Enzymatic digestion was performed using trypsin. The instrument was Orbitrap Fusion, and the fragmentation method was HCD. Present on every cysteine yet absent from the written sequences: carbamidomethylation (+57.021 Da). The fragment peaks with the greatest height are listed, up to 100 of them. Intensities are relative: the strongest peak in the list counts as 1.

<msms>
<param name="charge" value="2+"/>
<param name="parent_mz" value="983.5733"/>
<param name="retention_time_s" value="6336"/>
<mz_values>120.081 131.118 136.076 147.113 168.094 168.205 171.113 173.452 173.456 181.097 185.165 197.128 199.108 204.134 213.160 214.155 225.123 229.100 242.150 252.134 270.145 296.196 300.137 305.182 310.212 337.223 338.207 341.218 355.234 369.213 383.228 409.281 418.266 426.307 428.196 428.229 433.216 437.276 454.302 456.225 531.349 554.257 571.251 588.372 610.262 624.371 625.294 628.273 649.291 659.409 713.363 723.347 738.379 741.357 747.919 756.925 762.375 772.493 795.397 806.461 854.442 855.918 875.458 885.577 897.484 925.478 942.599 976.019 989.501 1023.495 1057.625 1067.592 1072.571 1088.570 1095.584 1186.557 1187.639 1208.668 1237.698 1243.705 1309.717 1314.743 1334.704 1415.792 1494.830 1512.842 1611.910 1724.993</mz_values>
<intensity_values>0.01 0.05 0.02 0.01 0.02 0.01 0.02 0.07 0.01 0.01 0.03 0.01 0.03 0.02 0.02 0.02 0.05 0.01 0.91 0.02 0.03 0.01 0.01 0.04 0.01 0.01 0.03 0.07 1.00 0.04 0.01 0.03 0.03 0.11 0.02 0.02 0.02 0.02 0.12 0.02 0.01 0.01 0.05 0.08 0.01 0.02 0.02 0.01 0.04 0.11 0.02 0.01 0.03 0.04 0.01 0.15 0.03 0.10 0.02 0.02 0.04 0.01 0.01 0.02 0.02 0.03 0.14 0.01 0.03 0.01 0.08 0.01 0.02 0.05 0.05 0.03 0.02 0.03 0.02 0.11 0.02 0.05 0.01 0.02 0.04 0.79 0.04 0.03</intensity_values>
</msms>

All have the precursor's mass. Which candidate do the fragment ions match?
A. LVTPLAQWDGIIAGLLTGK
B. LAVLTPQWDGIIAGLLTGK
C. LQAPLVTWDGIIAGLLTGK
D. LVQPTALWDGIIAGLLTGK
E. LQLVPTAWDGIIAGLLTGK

Best fit: E
b and y ions that find a matching peak: 13 for A, 12 for B, 14 for C, 14 for D and 22 for E.

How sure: confident
Matched peaks: 147.113 y1, 171.113 internal-GI, 181.097 internal-PT-H2O, 185.165 internal-LV-CO, 197.128 internal-VP, 199.108 internal-PT, 204.134 y2, 213.160 internal-LV, 214.155 a2, 225.123 b2-NH3, 242.150 b2, 252.134 internal-PTA-H2O, 270.145 internal-PTA, 305.182 y3, 310.212 internal-LVP, 337.223 b3-H2O, 338.207 b3-NH3, 341.218 internal-QLV, 355.234 b3, 369.213 internal-VPTA, 418.266 y4, 426.307 a4, 437.276 b4-NH3, 454.302 b4, 456.225 internal-PTAW, 531.349 y5, 571.251 internal-PTAWD, 588.372 y6, 628.273 internal-PTAWDG, 659.409 y7, 747.919 y15-H2O^2, 756.925 y15^2, 772.493 y8, 806.461 y16^2, 885.577 y9, 942.599 y10, 1057.625 y11, 1243.705 y12, 1314.743 y13, 1415.792 y14, 1494.830 y15-H2O, 1512.842 y15, 1611.910 y16, 1724.993 y17
Further peaks fit a co-eluting peptide: STDHLAIGPMYPMAQFVVNLLSESGNR (3+), giving 433.216 y4, 554.257 b5, 625.294 b6, 649.291 y6, 738.379 b7, 762.375 y7, 795.397 b8, 875.458 y8, 989.501 y9, 1023.495 b10, 1088.570 y10, 1186.557 b11, 1187.639 y11, 1334.704 y12